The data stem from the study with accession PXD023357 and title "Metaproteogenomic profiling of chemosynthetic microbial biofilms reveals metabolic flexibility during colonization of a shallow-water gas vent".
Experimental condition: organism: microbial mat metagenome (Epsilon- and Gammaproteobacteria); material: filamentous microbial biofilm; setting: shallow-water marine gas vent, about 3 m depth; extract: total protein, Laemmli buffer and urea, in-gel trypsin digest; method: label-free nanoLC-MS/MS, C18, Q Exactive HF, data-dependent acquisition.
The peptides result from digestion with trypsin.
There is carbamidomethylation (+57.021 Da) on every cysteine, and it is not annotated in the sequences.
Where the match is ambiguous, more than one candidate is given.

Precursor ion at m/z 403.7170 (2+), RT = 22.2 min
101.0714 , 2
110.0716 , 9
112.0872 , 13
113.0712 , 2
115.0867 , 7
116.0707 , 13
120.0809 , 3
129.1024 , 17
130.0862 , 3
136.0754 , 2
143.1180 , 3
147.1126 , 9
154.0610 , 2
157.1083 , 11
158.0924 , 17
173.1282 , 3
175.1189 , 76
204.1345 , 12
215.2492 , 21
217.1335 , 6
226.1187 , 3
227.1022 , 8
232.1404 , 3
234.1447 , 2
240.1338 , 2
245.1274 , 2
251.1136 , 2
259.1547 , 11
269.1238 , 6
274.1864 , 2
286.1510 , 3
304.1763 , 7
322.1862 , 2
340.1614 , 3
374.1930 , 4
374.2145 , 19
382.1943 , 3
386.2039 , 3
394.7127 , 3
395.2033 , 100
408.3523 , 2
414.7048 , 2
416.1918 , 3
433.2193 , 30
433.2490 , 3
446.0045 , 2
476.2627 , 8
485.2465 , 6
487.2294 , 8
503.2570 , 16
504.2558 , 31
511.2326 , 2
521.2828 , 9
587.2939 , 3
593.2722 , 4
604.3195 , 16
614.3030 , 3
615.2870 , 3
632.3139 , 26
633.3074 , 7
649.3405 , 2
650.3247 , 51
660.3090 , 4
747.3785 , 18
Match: RFEAAGR
Estimated probability: 95%
Mods: none
Formula: C34H55N13O10
Precursor error: -0.0 ppm
Explained intensity: 67%
Backbone bonds with an ion: 6 of 6
Observed mass: 805.419 Da
Order not fixed by the main ion series: none
Labelled peaks:
101.0714 , 2 ?
110.0716 , 9 ?
112.0872 , 13 imm(R-NH3)
113.0712 , 2 ?
115.0867 , 7 ?
116.0707 , 13 ?
120.0809 , 3 imm(F)
129.1024 , 17 ?
130.0862 , 3 ?
136.0754 , 2 ?
143.1180 , 3 ?
147.1126 , 9 ?
154.0610 , 2 ?
157.1083 , 11 y1-H2O
158.0924 , 17 y1-NH3
173.1282 , 3 ?
175.1189 , 76 y1
204.1345 , 12 ?
215.2492 , 21 ?
217.1335 , 6 ?
226.1187 , 3 ?
227.1022 , 8 ?
232.1404 , 3 y2
234.1447 , 2 ?
240.1338 , 2 ?
245.1274 , 2 ?
251.1136 , 2 ?
259.1547 , 11 ?
269.1238 , 6 ?
274.1864 , 2 ?
286.1510 , 3 y3-NH3
304.1763 , 7 b2
322.1862 , 2 ?
340.1614 , 3 ?
374.1930 , 4 ?
374.2145 , 19 y4
382.1943 , 3 ?
386.2039 , 3 ?
394.7127 , 3 prec-H2O^2+
395.2033 , 100 prec-NH3^2+
408.3523 , 2 ?
414.7048 , 2 ?
416.1918 , 3 b3-NH3
433.2193 , 30 b3
433.2490 , 3 ?
446.0045 , 2 ?
476.2627 , 8 a4
485.2465 , 6 y5-H2O
487.2294 , 8 b4-NH3
503.2570 , 16 y5
504.2558 , 31 b4
511.2326 , 2 ?
521.2828 , 9 ?
587.2939 , 3 ?
593.2722 , 4 ?
604.3195 , 16 a6
614.3030 , 3 b6-H2O
615.2870 , 3 b6-NH3
632.3139 , 26 b6
633.3074 , 7 ?
649.3405 , 2 ?
650.3247 , 51 y6
660.3090 , 4 ?
747.3785 , 18 ?